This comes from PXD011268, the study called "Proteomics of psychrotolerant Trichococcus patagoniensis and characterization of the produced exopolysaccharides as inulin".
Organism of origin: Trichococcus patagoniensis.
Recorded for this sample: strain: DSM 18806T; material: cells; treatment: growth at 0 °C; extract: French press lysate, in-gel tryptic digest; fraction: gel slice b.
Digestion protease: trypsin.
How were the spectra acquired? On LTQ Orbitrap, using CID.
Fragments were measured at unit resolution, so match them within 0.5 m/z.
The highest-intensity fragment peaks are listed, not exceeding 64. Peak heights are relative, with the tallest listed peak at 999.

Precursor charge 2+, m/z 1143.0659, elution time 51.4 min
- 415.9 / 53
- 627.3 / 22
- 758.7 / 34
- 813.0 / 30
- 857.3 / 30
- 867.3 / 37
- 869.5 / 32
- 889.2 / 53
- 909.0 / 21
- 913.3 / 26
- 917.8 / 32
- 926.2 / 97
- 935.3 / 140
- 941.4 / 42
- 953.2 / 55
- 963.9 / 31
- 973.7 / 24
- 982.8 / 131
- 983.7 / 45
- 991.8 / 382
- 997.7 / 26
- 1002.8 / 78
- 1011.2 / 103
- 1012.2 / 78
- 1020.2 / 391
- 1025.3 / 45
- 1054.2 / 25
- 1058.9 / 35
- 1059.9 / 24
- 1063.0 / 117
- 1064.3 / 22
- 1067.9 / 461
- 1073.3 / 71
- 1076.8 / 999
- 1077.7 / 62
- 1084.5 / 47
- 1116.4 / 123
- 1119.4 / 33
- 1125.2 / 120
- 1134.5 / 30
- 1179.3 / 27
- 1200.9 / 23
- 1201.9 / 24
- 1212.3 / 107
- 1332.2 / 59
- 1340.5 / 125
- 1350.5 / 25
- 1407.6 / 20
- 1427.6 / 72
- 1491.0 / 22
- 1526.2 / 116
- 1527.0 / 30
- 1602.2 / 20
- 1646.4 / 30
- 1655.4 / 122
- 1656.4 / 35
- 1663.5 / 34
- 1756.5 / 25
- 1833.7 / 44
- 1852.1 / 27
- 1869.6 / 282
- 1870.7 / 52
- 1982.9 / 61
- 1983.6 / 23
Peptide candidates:
1. HNTVVASDEMQQSVETILGLN (confidence 0.99)
Modified residues: none | Elemental formula: C95H157N27O36S | Theoretical neutral mass: 2284.1005 Da | Precursor error: +7.3 ppm | Intensity explained: 70% | Cleavages seen: 13 of 20 | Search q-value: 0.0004 | Protein: Threonine synthase (C8U37_11926, A0A2T5IDU3) | Protein positions: 475-495 | Observed mass: 2284.117 Da | Order not fixed by the main ion series: H1-V4, V5-A6, S7-E9, M10-Q11
Fragment assignments: 415.9 (y4); 1073.3 (y10); 1663.5 (y15); 1833.7 (y17); 953.2 (b9); 1212.3 (b11); 1340.5 (b12); 1427.6 (b13); 1526.2 (b14); 1655.4 (b15); 1756.5 (b16); 1869.6 (b17); 991.8 (b18 2+); 1020.2 (b19 2+); 1076.8 (b20 2+); 1646.4 (y15-NH3); 935.3 (b9-H2O); 926.2 (b17-H2O 2+); 982.8 (b18-H2O 2+); 1011.2 (b19-H2O 2+); 1067.9 (b20-H2O 2+); 1527.0 (b14 iso1); 1656.4 (b15 iso1); 1870.7 (b17 iso1)